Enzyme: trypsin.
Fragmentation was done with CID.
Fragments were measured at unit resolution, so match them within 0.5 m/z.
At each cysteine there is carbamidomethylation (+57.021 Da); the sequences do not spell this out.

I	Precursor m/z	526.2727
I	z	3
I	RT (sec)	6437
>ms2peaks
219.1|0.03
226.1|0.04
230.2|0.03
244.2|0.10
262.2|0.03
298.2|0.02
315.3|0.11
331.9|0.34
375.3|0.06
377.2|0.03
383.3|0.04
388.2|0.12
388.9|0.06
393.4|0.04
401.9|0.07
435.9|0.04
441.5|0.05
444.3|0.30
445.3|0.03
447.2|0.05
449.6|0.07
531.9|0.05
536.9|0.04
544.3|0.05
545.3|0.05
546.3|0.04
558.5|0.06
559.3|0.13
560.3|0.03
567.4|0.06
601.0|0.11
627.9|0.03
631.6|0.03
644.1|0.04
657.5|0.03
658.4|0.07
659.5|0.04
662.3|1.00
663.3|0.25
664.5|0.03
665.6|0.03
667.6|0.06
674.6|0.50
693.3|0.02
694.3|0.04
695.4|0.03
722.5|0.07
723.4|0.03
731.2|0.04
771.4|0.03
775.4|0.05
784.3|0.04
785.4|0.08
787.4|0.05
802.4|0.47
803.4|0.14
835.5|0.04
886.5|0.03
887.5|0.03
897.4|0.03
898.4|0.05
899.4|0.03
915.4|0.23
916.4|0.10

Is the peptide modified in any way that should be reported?
The answer is no.

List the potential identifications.
DNFKPEAIFAEAPK (prob. 99%)

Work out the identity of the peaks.
662.3: y6 | 674.6: y12^2+ | 802.4: b7 | 331.9: y6^2+ | 444.3: y4 | 663.3: y6 isotope | 915.4: b8 | 803.4: b7 isotope | 388.2: y7^2+ | 601.0: y11^2+ | 315.3: y3 | 916.4: b8 isotope | 244.2: y2 | 785.4: b7-NH3 | 775.4: y7 | 536.9: y10^2+ | 226.1: y2-H2O | 445.3: y4 isotope | 230.2: b2 | 377.2: b3 | 897.4: b8-H2O | 298.2: y3-NH3

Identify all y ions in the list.
y2, y3, y4, y6, y7, y10, y11 and y12.

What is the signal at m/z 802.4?
Identity of m/z 802.4: b7 - the first 7 residues (DNFKPEA), charge 1+.

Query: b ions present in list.
b2, b3, b7 and b8.